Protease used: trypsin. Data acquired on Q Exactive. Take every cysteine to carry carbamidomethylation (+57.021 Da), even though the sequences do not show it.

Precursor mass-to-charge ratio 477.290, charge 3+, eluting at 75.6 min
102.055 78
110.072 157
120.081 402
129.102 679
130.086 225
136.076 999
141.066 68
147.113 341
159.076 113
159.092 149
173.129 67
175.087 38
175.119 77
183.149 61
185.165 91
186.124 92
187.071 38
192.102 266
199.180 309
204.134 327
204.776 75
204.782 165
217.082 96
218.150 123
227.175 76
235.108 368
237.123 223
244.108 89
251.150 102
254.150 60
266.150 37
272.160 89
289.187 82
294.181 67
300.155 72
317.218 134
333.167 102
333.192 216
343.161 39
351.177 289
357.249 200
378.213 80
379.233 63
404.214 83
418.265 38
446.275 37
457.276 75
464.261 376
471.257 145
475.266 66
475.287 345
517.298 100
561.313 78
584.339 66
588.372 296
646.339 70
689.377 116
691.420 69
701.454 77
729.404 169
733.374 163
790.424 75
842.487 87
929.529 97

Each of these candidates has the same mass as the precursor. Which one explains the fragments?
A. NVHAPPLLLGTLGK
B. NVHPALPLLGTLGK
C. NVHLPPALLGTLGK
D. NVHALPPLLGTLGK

C, sequence NVHLPPALLGTLGK. b and y ions matched to peaks: 10 for A, 10 for B, 12 for C and 10 for D.

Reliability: 0.99
Interpreted peaks:
y1-H2O 129.102
b4 464.261
y5 475.287
y1 147.113
y2 204.134
y6 588.372
b3 351.177
y1-NH3 130.086
b7 729.404
immonium H 110.072
y3 317.218
b3-H2O 333.167
a2 186.124
LGT internal 272.160
b8 842.487
b5 561.313
y7 701.454
y5-H2O 457.276
LPPA internal 379.233
LGT-H2O internal 254.150
y4 418.265
PPA internal 266.150